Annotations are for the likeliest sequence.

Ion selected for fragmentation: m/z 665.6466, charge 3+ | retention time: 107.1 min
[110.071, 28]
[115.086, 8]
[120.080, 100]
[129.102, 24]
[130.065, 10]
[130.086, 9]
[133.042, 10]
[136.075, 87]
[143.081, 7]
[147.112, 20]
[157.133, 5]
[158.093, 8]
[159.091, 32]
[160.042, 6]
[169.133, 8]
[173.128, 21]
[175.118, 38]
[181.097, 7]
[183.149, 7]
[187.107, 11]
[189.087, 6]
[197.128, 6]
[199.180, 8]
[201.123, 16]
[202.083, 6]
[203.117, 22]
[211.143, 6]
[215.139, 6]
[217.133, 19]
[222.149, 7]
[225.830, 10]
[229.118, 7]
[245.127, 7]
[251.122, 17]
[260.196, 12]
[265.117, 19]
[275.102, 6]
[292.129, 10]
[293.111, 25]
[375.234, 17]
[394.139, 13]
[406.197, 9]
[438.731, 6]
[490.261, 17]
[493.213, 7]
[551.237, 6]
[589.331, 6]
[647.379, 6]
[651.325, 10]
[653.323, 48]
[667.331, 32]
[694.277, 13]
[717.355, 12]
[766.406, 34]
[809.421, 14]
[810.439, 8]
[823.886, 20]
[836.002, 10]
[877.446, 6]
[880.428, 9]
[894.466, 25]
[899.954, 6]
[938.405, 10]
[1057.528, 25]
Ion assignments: 175.118 = y1, 375.234 = y3, 490.261 = y4, 653.323 = y5, 766.406 = y6, 894.466 = y7, 1057.528 = y8, 651.325 = y10++, 394.139 = b3, 493.213 = b4, 694.277 = b6, 938.405 = b8, 158.093 = y1-NH3, 877.446 = y7-NH3, 438.731 = y7-H2O++, 251.122 = a2, 173.128 = int TV-CO, 187.107 = int VS, 201.123 = int TV, 202.083 = int SN, 217.133 = int PF-CO, 245.127 = int PF, 292.129 = int YQ, 120.080 = imm F, 136.075 = imm Y
First choice: FMDVSNPFYQLYDTVR
Probability: 99%
Mods: none
Elemental formula: C92H131N21O27S
Matched intensity: 56%
Backbone bonds with an ion: 10 of 15
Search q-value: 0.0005
From protein: Protein polybromo-1 (PBRM1, Q86U86)
Neutral mass: 1993.918 Da
Cleavage: one end was not made by the enzyme
Stretches of unproven order: F1-D3, S5-N6, P7-F8, T14-V15

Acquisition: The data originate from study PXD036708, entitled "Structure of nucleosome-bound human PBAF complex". The specimen is from Homo sapiens. Recorded for this sample: strain: Expi293F; material: purified recombinant PBAF complex bound to acetylated nucleosome; treatment: DSS cross-linking with ADP-BeF3. The protease used was trypsin. The instrument in this experiment was Q Exactive; ions were fragmented by HCD.